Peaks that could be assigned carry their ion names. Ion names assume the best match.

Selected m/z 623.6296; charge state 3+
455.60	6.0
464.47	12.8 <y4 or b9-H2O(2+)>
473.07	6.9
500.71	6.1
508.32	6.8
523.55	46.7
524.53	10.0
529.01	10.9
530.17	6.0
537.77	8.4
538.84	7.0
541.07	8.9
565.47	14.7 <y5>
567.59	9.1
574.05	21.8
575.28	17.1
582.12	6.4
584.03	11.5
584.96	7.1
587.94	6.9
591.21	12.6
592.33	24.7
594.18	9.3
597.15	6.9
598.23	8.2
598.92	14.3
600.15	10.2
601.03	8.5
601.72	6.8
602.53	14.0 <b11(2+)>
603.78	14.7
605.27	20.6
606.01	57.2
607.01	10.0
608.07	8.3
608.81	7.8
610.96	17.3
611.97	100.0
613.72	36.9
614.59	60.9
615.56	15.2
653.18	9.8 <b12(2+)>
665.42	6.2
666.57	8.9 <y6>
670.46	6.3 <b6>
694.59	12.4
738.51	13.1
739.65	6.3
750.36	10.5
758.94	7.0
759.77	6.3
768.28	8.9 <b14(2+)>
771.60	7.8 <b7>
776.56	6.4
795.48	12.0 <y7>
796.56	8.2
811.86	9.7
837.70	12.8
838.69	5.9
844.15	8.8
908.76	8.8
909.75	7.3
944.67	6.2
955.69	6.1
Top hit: RALEEATSSEETTESTK (prob. 99%)
Chemical formula: C74H125N21O35
Explained intensity: 11%
Source protein: Uncharacterized protein (SELMODRAFT_153968, D8S0R8)
Residues: 327-343
Species: Selaginella moellendorffii
Measured neutral mass: 1867.867 Da
Order taken from the database: R1-A6, S8-E10, T13-E14, S15-K17

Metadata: The analysed material came from Selaginella moellendorffii. The sample: run type: fraction series; material: green tissue; extract: native protein extract, size exclusion chromatography; fraction: SEC fraction 04. Protease: trypsin. The peptides were measured on Orbitrap Fusion Lumos. Fragment masses are of low resolution, good to about 0.5 m/z.